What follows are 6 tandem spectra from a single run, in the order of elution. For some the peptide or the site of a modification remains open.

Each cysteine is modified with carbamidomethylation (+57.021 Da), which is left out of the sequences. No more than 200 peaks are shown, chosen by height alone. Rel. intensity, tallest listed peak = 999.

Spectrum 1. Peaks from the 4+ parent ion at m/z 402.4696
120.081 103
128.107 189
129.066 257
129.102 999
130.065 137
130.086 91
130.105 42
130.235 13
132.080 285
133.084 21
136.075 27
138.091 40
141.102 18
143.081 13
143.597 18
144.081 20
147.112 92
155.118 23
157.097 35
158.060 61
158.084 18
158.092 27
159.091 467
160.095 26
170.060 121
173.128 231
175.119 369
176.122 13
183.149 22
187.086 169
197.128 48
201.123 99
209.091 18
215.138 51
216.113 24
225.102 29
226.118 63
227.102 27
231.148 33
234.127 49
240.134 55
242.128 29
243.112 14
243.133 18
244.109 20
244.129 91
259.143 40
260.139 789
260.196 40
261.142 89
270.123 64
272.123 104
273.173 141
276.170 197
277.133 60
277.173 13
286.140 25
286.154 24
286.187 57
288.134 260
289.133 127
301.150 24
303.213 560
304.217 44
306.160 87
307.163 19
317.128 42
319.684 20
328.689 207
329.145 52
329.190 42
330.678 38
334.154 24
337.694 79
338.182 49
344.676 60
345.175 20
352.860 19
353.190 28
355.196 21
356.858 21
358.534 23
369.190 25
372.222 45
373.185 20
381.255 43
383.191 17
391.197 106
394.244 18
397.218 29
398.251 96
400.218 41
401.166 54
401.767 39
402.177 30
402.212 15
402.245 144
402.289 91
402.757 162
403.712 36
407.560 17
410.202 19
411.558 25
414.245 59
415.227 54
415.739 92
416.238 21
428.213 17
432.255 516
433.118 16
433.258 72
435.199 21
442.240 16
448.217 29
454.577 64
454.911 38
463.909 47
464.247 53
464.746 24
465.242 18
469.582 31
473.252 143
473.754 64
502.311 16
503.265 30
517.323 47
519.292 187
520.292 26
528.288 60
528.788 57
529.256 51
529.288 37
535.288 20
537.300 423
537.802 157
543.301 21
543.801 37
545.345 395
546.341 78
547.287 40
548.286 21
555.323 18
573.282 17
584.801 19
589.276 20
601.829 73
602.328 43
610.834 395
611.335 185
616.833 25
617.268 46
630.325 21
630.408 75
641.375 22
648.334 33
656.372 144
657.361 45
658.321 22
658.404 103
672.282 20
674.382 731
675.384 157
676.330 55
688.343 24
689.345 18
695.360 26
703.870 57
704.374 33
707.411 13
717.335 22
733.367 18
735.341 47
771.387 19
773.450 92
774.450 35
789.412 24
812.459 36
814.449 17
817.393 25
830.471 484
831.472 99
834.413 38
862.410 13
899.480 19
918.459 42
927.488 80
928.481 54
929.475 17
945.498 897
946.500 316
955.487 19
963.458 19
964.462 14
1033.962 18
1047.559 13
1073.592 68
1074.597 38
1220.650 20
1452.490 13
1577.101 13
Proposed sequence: VTWFKDGVEIEKR (99%)
Peak identities: Imm-F at 120.08, GV-CO internal at 129.10, GV-CO internal isotope at 130.11, y2-NH3 2+ at 143.60, GV internal at 157.10, y1-NH3 at 158.09, Imm-W at 159.09, Imm-W isotope at 160.10, a2 at 173.13, y1 at 175.12, y1 isotope at 176.12, b2 at 201.12, EI-CO internal at 215.14, EI internal at 243.13, KD internal at 244.13, TW-CO internal at 260.14, TW-CO internal isotope at 261.14, TW-H2O internal at 270.12, DGV internal at 272.12, y4 2+ at 273.17, FK internal at 276.17, FK internal isotope at 277.17, GVE internal at 286.14, y2-NH3 at 286.19, TW internal at 288.13, KDG internal at 301.15, y2 at 303.21, y2 isotope at 304.22, WF-CO internal at 306.16, WF-CO internal isotope at 307.16, y5-H2O 2+ at 328.69, y5-H2O 2+ isotope at 329.19, WF internal at 334.15, y5 2+ at 337.69, y9 3+ at 358.53, b3-H2O at 369.19, FKD internal at 391.20, KDGV internal at 400.22, DGVE internal at 401.17, y10 3+ at 407.56, y3-H2O at 414.25, y3-NH3 at 415.23, y7 2+ at 415.74, y7 2+ isotope at 416.24, y3 at 432.26, y3 isotope at 433.26, TWF internal at 435.20, FKDG internal at 448.22, y8-H2O 2+ at 464.25, y8-H2O 2+ isotope at 464.75, y11 3+ at 469.58, y8 2+ at 473.25, y8 2+ isotope at 473.75, y12 3+ at 503.27, y9 2+ at 537.30, y9 2+ isotope at 537.80, y10-H2O 2+ at 601.83, y10-H2O 2+ isotope at 602.33, y10 2+ at 610.83, y10 2+ isotope at 611.34, y5-H2O at 656.37, y5-NH3 at 657.36, y5 at 674.38, y5 isotope at 675.38, y11-NH3 2+ at 695.36, y11 2+ at 703.87, y11 2+ isotope at 704.37, y6 at 773.45, y6 isotope at 774.45, y7-H2O at 812.46, b7-NH3 at 817.39, y7 at 830.47, y7 isotope at 831.47, b7 at 834.41, y8-H2O at 927.49, y8 at 945.50, y8 isotope at 946.50, y9 at 1073.59, y9 isotope at 1074.60, y10 at 1220.65

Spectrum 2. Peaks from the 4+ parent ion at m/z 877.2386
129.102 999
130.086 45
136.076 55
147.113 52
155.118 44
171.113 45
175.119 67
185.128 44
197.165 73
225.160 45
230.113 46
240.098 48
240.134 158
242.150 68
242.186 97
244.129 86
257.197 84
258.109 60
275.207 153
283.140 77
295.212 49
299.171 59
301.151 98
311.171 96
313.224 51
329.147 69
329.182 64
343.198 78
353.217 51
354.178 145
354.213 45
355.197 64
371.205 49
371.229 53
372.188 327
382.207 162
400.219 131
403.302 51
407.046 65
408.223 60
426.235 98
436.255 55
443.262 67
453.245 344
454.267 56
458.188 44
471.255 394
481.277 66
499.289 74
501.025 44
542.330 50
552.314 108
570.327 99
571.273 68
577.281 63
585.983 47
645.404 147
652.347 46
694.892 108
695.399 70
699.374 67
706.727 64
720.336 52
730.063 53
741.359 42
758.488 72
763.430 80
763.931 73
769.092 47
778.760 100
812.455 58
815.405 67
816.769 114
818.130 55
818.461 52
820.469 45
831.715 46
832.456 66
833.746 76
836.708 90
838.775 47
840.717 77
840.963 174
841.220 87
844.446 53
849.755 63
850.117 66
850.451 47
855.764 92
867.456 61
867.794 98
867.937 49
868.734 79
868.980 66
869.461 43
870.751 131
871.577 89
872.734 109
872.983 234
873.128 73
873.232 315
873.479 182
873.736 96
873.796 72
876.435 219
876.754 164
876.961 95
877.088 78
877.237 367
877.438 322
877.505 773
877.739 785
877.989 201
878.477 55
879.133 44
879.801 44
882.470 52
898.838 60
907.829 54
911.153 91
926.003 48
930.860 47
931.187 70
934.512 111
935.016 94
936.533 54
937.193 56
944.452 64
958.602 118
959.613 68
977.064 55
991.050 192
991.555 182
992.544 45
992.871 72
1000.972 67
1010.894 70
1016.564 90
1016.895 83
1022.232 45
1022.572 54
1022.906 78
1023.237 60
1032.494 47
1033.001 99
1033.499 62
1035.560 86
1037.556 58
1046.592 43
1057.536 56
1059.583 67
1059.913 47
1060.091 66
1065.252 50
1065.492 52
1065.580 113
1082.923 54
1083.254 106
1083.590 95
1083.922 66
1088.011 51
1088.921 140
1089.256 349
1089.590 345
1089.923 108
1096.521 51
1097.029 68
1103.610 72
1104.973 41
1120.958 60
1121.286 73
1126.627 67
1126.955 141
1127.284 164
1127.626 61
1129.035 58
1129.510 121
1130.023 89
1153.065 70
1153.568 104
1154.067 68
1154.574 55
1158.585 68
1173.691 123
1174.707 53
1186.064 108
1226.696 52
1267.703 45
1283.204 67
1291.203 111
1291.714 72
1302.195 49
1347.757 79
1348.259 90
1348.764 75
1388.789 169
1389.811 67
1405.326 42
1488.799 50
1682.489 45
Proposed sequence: KLAEQELIETSERVQLLHSQNTSLINQKKK (99%)
Peak identities: y1-H2O at 129.10, y1-NH3 at 130.09, y1 at 147.11, b2-NH3 at 225.16, b2 at 242.19, y2-H2O at 257.20, y2 at 275.21, b3-H2O at 295.21, b3 at 313.22, AEQ internal at 329.15, NQK internal at 371.21, y6-NH3 2+ at 371.23, y3 at 403.30, b8-H2O 2+ at 454.27, AEQE internal at 458.19, a5 at 542.33, b5-H2O at 552.31, b5 at 570.33, y5 at 645.40, y12 2+ at 694.89, y12 2+ isotope at 695.40, b6 at 699.37, b18 3+ at 706.73, y6 at 758.49, y13 2+ at 763.43, y13 2+ isotope at 763.93, b7 at 812.46, y21 3+ at 818.13, y21 3+ isotope at 818.46, b22 3+ at 850.12, b22 3+ isotope at 850.45, b15-H2O 2+ at 868.98, b15-NH3 2+ at 869.46, y7 at 871.58, parent-H2O 4+ at 872.73, parent-NH3 4+ at 872.98, parent-NH3 4+ isotope at 873.23, parent-NH3 4+ 2nd isotope at 873.48, parent-NH3 4+ 3rd isotope at 873.74, parent 4+ at 877.24, b23 3+ at 879.13, y23 3+ at 898.84, b16-NH3 2+ at 926.00, b16 2+ at 934.51, b16 2+ isotope at 935.02, y24 3+ at 936.53, y8 at 958.60, y8 isotope at 959.61, b17 2+ at 991.05, b17 2+ isotope at 991.56, b26 3+ at 992.54, b26 3+ isotope at 992.87, y26 3+ at 1022.23, y26 3+ isotope at 1022.57, y26 3+ 2nd isotope at 1022.91, y26 3+ 3rd isotope at 1023.24, b9-NH3 at 1037.56, b18 2+ at 1059.58, b18 2+ isotope at 1060.09, y27 3+ at 1065.25, y27 3+ isotope at 1065.58, y28 3+ at 1088.92, y28 3+ isotope at 1089.26, y28 3+ 2nd isotope at 1089.59, y28 3+ 3rd isotope at 1089.92, y29 3+ at 1126.63, y29 3+ isotope at 1126.96, y29 3+ 2nd isotope at 1127.28, y29 3+ 3rd isotope at 1127.63, y10 at 1173.69, y21 2+ at 1226.70, y22 2+ at 1291.20, y22 2+ isotope at 1291.71, y23 2+ at 1347.76, y23 2+ isotope at 1348.26, y23 2+ 2nd isotope at 1348.76, y12 at 1388.79

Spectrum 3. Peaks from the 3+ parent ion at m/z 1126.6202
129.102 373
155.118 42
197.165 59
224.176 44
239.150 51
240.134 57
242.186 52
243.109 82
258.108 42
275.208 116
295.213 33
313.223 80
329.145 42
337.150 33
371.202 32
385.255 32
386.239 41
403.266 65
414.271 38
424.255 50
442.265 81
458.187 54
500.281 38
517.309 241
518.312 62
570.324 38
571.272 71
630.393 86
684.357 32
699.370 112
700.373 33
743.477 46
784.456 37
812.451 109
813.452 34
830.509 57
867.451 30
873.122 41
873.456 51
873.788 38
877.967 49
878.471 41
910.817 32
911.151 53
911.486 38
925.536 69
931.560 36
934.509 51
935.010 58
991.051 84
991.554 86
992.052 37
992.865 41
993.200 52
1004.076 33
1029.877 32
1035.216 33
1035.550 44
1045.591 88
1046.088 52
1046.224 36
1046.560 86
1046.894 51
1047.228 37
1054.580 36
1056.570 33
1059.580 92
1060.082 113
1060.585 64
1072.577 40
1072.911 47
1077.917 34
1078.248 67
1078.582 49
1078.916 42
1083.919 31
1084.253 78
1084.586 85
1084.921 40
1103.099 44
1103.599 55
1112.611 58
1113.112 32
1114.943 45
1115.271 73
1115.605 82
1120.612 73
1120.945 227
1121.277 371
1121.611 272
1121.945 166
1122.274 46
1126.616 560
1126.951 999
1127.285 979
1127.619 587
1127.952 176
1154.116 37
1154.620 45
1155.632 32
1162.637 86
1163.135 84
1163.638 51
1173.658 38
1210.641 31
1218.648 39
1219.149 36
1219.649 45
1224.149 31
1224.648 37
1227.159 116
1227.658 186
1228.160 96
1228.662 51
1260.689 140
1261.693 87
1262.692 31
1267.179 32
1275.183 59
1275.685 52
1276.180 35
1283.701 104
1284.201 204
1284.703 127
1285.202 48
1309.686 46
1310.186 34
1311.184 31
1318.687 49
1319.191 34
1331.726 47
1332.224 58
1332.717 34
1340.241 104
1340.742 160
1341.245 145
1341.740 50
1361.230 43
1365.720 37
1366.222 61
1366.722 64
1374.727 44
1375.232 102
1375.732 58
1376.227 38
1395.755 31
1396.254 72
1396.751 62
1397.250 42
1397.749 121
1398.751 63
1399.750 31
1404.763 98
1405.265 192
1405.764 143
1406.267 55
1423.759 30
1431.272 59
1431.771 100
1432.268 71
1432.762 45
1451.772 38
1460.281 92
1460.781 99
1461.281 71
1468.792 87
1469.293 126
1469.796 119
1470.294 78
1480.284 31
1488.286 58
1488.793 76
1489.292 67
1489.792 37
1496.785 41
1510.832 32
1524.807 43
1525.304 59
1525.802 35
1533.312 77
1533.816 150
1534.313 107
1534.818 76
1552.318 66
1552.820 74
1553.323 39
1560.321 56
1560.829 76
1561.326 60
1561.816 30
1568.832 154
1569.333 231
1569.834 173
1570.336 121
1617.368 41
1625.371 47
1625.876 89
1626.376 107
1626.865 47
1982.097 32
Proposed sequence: KLAEQELIETSERVQLLHSQNTSLINQKK (99%)
Peak identities: y1-H2O at 129.10, b2-H2O at 224.18, b2 at 242.19, QN internal at 243.11, EQ internal at 258.11, y2 at 275.21, b3-H2O at 295.21, b3 at 313.22, AEQ internal at 329.15, NQK internal at 371.20, y3-H2O at 385.26, y3-NH3 at 386.24, y3 at 403.27, a4 at 414.27, b4-H2O at 424.26, b4 at 442.27, AEQE internal at 458.19, y4-NH3 at 500.28, y4 at 517.31, y4 isotope at 518.31, b5 at 570.32, y5 at 630.39, b6 at 699.37, b6 isotope at 700.37, y6 at 743.48, a7 at 784.46, b7 at 812.45, b7 isotope at 813.45, y7 at 830.51, b15 2+ at 877.97, b15 2+ isotope at 878.47, b8 at 925.54, y8 at 931.56, b16 2+ at 934.51, b16 2+ isotope at 935.01, b17 2+ at 991.05, b17 2+ isotope at 991.55, b17 2+ 2nd isotope at 992.05, y17 2+ at 1004.08, y9 at 1045.59, y27 3+ at 1046.22, y27 3+ isotope at 1046.56, y27 3+ 2nd isotope at 1046.89, y27 3+ 3rd isotope at 1047.23, b9 at 1054.58, b18 2+ at 1059.58, b18 2+ isotope at 1060.08, b18 2+ 2nd isotope at 1060.59, y28 3+ at 1083.92, y28 3+ isotope at 1084.25, y28 3+ 2nd isotope at 1084.59, y28 3+ 3rd isotope at 1084.92, b19 2+ at 1103.10, b19 2+ isotope at 1103.60, parent-H2O 3+ at 1120.61, parent-NH3 3+ at 1120.95, parent-NH3 3+ isotope at 1121.28, parent-NH3 3+ 2nd isotope at 1121.61, parent-NH3 3+ 3rd isotope at 1121.95, parent 3+ at 1126.62, parent 3+ isotope at 1126.95, parent 3+ 2nd isotope at 1127.29, parent 3+ 3rd isotope at 1127.62, y20-NH3 2+ at 1154.12, y20-NH3 2+ isotope at 1154.62, y20 2+ at 1162.64, y20 2+ isotope at 1163.14, y20 2+ 2nd isotope at 1163.64, y10 at 1173.66, y21-NH3 2+ at 1218.65, y21-NH3 2+ isotope at 1219.15, y21-NH3 2+ 2nd isotope at 1219.65, b21 2+ at 1224.15, b21 2+ isotope at 1224.65, y21 2+ at 1227.16, y21 2+ isotope at 1227.66, y21 2+ 2nd isotope at 1228.16, y21 2+ 3rd isotope at 1228.66, y11 at 1260.69, y11 isotope at 1261.69, y11 2nd isotope at 1262.69, y22-NH3 2+ at 1275.18, y22-NH3 2+ isotope at 1275.69, y22-NH3 2+ 2nd isotope at 1276.18, y22 2+ at 1283.70, y22 2+ isotope at 1284.20, y22 2+ 2nd isotope at 1284.70, y22 2+ 3rd isotope at 1285.20, y23-NH3 2+ at 1331.73, y23-NH3 2+ isotope at 1332.22, y23-NH3 2+ 2nd isotope at 1332.72, y23 2+ at 1340.24, y23 2+ isotope at 1340.74, y23 2+ 2nd isotope at 1341.25, y23 2+ 3rd isotope at 1341.74, b24-H2O 2+ at 1365.72, b24-H2O 2+ isotope at 1366.22, b24-H2O 2+ 2nd isotope at 1366.72, b24 2+ at 1374.73, b24 2+ isotope at 1375.23, b24 2+ 2nd isotope at 1375.73, b24 2+ 3rd isotope at 1376.23, y24-H2O 2+ at 1395.76, y24-NH3 2+ at 1396.25, y24-NH3 2+ isotope at 1396.75, y24-NH3 2+ 2nd isotope at 1397.25, y12 at 1397.75, y12 isotope at 1398.75, y12 2nd isotope at 1399.75, y24 2+ at 1404.76, y24 2+ isotope at 1405.27, y24 2+ 2nd isotope at 1405.76, y24 2+ 3rd isotope at 1406.27, b25 2+ at 1431.27, b25 2+ isotope at 1431.77, b25 2+ 2nd isotope at 1432.27, b25 2+ 3rd isotope at 1432.76, y25-NH3 2+ at 1460.28, y25-NH3 2+ isotope at 1460.78, y25-NH3 2+ 2nd isotope at 1461.28, y25 2+ at 1468.79, y25 2+ isotope at 1469.29, y25 2+ 2nd isotope at 1469.80, y25 2+ 3rd isotope at 1470.29, b26 2+ at 1488.29, b26 2+ isotope at 1488.79, b26 2+ 2nd isotope at 1489.29, b26 2+ 3rd isotope at 1489.79, y13 at 1510.83, y26-NH3 2+ at 1524.81, y26-NH3 2+ isotope at 1525.30, y26-NH3 2+ 2nd isotope at 1525.80, y26 2+ at 1533.31, y26 2+ isotope at 1533.82, y26 2+ 2nd isotope at 1534.31, y26 2+ 3rd isotope at 1534.82, b27 2+ at 1552.32, b27 2+ isotope at 1552.82, b27 2+ 2nd isotope at 1553.32, y27-NH3 2+ at 1560.32, y27-NH3 2+ isotope at 1560.83, y27-NH3 2+ 2nd isotope at 1561.33, y27-NH3 2+ 3rd isotope at 1561.82, y27 2+ at 1568.83, y27 2+ isotope at 1569.33, y27 2+ 2nd isotope at 1569.83, y27 2+ 3rd isotope at 1570.34, y28 2+ at 1625.37, y28 2+ isotope at 1625.88, y28 2+ 2nd isotope at 1626.38, y28 2+ 3rd isotope at 1626.87

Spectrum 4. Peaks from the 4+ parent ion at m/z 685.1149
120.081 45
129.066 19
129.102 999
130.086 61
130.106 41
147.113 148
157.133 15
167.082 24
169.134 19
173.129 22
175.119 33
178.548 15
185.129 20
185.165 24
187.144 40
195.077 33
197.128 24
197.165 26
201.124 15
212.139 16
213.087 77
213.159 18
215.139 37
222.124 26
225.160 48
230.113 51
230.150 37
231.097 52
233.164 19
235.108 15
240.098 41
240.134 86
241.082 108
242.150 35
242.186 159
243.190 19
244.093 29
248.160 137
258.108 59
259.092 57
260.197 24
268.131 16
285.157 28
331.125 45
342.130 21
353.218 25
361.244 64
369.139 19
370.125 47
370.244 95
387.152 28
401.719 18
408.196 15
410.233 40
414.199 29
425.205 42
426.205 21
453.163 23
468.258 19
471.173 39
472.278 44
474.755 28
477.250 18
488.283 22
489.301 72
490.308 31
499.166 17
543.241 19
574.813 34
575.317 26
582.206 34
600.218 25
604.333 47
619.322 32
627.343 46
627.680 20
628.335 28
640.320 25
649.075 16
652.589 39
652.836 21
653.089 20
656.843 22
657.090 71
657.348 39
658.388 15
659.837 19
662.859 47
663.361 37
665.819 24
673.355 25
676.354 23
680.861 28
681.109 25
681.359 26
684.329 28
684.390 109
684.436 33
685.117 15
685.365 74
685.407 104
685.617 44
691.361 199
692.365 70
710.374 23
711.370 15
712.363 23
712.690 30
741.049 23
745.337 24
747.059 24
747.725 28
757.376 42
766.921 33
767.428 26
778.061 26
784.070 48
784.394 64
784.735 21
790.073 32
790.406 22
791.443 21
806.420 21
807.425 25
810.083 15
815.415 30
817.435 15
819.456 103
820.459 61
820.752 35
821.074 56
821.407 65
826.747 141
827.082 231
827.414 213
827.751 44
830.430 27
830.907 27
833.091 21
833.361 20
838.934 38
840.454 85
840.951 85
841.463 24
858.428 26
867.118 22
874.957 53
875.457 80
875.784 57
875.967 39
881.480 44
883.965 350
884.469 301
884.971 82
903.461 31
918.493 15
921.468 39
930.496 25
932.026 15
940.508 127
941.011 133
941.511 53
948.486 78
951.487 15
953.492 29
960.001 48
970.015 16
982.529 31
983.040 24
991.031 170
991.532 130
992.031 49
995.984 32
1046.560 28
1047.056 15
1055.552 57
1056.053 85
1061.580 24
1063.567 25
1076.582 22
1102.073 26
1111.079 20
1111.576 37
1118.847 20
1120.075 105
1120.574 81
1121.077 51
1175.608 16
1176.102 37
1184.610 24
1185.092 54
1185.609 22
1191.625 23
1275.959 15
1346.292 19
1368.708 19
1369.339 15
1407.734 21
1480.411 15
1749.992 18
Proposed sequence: LKQEEETLSFIRDSLEKSDQLTK (99%)
Peak identities: Imm-F at 120.08, y1-H2O at 129.10, y1-NH3 at 130.09, y1-H2O isotope at 130.11, y1 at 147.11, LS-CO internal at 173.13, TL-CO internal at 187.14, TL-H2O internal at 197.13, LS internal at 201.12, ET-H2O internal at 213.09, TL internal at 215.14, b2-NH3 at 225.16, QE-CO internal at 230.11, y2-H2O at 230.15, ET internal at 231.10, SF internal at 235.11, QE-H2O internal at 240.10, EE-H2O internal at 241.08, QL internal at 242.15, b2 at 242.19, b2 isotope at 243.19, DQ internal at 244.09, y2 at 248.16, QE internal at 258.11, EE internal at 259.09, SDQ internal at 331.13, b3-NH3 at 353.22, y3 at 361.24, QEE-H2O internal at 369.14, b3 at 370.24, QEE internal at 387.15, y7-NH3 2+ at 401.72, y7 2+ at 410.23, y4-NH3 at 472.28, y8 2+ at 474.76, b8-H2O 2+ at 477.25, y4 at 489.30, y4 isotope at 490.31, y10 2+ at 574.81, y10 2+ isotope at 575.32, y5 at 604.33, y16 3+ at 627.34, y16 3+ isotope at 627.68, b5 at 628.34, b16 3+ at 640.32, y22 4+ at 656.84, b11 2+ at 659.84, y6-H2O at 673.36, parent-NH3 4+ at 680.86, parent-NH3 4+ isotope at 681.11, parent-NH3 4+ 2nd isotope at 681.36, y6 at 691.36, y6 isotope at 692.37, y12 2+ at 710.37, y19 3+ at 747.06, b6 at 757.38, y13 2+ at 766.92, y13 2+ isotope at 767.43, y20 3+ at 790.07, y20 3+ isotope at 790.41, y7 at 819.46, y7 isotope at 820.46, a7 at 830.43, b14 2+ at 838.93, y14 2+ at 840.45, y14 2+ isotope at 840.95, b7 at 858.43, y15-H2O 2+ at 874.96, y22 3+ at 875.46, y22 3+ isotope at 875.78, y15 2+ at 883.97, y15 2+ isotope at 884.47, y15 2+ 2nd isotope at 884.97, y8-H2O at 930.50, y16 2+ at 940.51, y16 2+ isotope at 941.01, y16 2+ 2nd isotope at 941.51, y8 at 948.49, b16-NH3 2+ at 951.49, b8-H2O at 953.49, b16 2+ at 960.00, y17-NH3 2+ at 982.53, y17 2+ at 991.03, y17 2+ isotope at 991.53, y17 2+ 2nd isotope at 992.03, y18-H2O 2+ at 1046.56, y18-H2O 2+ isotope at 1047.06, y18 2+ at 1055.55, y18 2+ isotope at 1056.05, y9 at 1061.58, y19-H2O 2+ at 1111.08, y19-NH3 2+ at 1111.58, y19 2+ at 1120.08, y19 2+ isotope at 1120.57, y19 2+ 2nd isotope at 1121.08, y20-H2O 2+ at 1175.61, y20-NH3 2+ at 1176.10, y20 2+ at 1184.61

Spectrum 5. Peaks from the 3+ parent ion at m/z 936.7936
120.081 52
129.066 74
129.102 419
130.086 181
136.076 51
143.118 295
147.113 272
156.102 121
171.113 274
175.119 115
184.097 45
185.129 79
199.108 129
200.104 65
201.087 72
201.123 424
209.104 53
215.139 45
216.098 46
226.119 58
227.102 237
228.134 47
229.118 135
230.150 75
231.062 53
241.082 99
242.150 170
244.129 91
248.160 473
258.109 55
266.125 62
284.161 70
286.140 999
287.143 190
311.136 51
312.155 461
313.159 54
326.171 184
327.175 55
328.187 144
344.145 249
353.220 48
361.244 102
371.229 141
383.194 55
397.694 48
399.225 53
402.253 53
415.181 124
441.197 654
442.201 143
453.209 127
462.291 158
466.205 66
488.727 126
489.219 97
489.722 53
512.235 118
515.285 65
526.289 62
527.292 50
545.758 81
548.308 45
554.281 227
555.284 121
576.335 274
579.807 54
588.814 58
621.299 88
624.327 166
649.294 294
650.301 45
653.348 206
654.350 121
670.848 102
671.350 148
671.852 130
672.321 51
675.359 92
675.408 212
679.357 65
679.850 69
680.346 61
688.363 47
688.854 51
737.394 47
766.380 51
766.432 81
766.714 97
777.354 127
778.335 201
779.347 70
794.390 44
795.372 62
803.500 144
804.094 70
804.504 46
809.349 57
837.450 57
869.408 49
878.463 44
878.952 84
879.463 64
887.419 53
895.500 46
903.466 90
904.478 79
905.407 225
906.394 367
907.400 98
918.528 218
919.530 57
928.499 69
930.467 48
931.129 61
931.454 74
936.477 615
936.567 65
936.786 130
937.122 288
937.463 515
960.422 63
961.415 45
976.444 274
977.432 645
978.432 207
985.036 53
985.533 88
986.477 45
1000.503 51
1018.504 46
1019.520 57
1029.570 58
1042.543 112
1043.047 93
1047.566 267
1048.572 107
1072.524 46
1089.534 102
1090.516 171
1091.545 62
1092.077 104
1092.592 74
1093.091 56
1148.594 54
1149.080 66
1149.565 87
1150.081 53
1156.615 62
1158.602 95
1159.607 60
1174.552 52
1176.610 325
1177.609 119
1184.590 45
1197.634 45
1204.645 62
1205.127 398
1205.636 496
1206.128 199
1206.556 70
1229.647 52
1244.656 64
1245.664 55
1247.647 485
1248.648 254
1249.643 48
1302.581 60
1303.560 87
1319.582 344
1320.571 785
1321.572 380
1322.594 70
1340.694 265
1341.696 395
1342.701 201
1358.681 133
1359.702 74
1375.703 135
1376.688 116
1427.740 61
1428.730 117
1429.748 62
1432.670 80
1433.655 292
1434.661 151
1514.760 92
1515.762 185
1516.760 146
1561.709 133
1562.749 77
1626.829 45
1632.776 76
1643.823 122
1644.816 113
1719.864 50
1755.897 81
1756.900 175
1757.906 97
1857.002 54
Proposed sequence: ALQEAHQQALDDLQAEEDKVNSLN[Deamidated]K (15%); ALQEAHQQ[Deamidated]ALDDLQAEEDKVNSLNK (10%); ALQEAHQ[Deamidated]QALDDLQAEEDKVNSLNK (10%); ALQEAHQQALDDLQAEEDKVN[Deamidated]SLNK (10%)
Peak identities under the best match: y1-H2O at 129.10, y1-NH3 at 130.09, y1 at 147.11, b2 at 185.13, y2-H2O at 244.13, y6 at 675.36, parent-NH3 3+ at 931.13, b15 at 1632.78
Apparently also in the isolation window: GLDIPEVDLVIQSSPPKDVESYIHR, charge 3, m/z 936.16; its peaks: b2 at 171.11, y1 at 175.12, b3 at 286.14, b4 at 399.23, y7 at 903.47, y11 at 1340.69, y13 at 1514.76, y15 at 1755.90

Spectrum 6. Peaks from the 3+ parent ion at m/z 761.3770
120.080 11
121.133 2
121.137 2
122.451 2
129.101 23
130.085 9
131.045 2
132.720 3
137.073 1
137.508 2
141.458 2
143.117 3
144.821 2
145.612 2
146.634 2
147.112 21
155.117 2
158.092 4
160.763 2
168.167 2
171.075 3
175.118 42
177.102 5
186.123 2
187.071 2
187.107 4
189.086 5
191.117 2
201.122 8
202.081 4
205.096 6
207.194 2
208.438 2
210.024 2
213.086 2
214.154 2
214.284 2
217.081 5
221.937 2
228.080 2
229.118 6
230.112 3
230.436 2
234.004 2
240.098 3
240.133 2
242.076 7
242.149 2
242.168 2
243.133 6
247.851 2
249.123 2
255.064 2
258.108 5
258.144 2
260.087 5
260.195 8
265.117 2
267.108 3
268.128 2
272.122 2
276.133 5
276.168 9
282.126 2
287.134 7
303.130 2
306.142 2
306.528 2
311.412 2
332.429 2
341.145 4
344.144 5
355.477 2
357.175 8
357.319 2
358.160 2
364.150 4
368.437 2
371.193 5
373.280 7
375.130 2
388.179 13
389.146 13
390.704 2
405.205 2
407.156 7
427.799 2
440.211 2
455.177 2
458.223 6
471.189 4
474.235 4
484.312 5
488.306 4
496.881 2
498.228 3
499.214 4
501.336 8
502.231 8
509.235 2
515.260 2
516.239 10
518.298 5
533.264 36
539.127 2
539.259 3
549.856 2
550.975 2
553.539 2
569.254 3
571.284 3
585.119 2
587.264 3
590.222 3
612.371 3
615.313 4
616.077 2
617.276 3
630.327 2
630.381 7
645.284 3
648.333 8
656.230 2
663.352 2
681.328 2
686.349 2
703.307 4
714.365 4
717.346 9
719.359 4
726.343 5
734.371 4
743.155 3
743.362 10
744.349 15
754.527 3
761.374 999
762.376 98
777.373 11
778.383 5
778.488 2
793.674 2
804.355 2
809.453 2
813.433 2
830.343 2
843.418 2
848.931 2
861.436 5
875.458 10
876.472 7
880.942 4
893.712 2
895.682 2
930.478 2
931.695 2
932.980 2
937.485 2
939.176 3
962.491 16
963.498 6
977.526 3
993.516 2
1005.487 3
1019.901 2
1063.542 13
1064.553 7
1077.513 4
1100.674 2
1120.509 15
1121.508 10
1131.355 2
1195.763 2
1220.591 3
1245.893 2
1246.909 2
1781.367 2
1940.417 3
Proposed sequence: [Carbamyl]-SEFKLELDDVTSNMEQIIK (99%)
Peak identities: Imm-F at 120.08, y1-H2O at 129.10, y1-NH3 at 130.09, b1 at 131.05, y1 at 147.11, b2-H2O at 242.08, b2 at 260.09, y2 at 260.20, b4 2+ at 268.13, TSN internal at 303.13, LDD internal at 344.14, ELD internal at 358.16, EQI internal at 371.19, y3 at 373.28, NME internal at 375.13, b3-H2O at 389.15, b3 at 407.16, y4-NH3 at 484.31, y4 at 501.34, MEQI internal at 502.23, EFKL internal at 518.30, y5-H2O at 612.37, b5-H2O at 630.33, y5 at 630.38, b5 at 648.33, parent 3+ at 761.37, b6 at 777.37, b6 isotope at 778.38, y7 at 875.46, y8 at 962.49, y8 isotope at 963.50, b8 at 1005.49, y9 at 1063.54, y9 isotope at 1064.55, b9 at 1120.51, b9 isotope at 1121.51

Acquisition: organism=Homo sapiens. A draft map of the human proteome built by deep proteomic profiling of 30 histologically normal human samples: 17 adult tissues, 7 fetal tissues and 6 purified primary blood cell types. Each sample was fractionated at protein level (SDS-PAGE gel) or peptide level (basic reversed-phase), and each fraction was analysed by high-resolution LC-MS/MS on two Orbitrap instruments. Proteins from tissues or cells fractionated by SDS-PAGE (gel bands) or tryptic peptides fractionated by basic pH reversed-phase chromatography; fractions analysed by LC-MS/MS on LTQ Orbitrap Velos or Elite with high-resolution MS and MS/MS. Recorded for this sample: clinical group: histologically normal; time: fetal; material: heart; extract: basic reversed-phase peptide fractionation; method: basic reversed-phase fractionation, LTQ Orbitrap Elite; fraction: 10. Enzyme used for proteolysis: trypsin. Peptide fragmentation: HCD.